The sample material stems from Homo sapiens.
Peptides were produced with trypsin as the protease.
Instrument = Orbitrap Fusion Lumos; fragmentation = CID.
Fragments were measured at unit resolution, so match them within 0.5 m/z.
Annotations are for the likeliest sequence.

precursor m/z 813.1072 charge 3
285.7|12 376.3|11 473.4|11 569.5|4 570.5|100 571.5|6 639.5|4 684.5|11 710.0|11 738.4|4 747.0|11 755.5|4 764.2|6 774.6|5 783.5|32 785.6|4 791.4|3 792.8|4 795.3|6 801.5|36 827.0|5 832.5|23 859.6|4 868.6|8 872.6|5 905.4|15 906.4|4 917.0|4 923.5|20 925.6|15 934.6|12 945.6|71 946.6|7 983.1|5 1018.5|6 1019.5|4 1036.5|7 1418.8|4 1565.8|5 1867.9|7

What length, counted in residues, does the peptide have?
Its length is 18 residues.

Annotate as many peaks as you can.
376.3 = y(1); 473.4 = y(2); 570.5 = y(3); 285.7 = y(3)++; 684.5 = y(4); 785.6 = y(5); 872.6 = y(6); 747.0 = y(11)++; 832.5 = b(6); 945.6 = b(7); 1418.8 = b(11); 710.0 = b(11)++; 1565.8 = b(12); 783.5 = b(12)++; 827.0 = b(13)++; 1867.9 = b(15); 934.6 = b(15)++; 983.1 = b(16)++; 774.6 = b(12)-H2O++; 868.6 = b(14)-H2O++; 925.6 = b(15)-H2O++; 571.5 = y(3) iso1; 946.6 = b(7) iso1

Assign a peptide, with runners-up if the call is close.
(tmt)-EVTSSVLPNDFFSTNPPK(tmt)
Match confidence: secure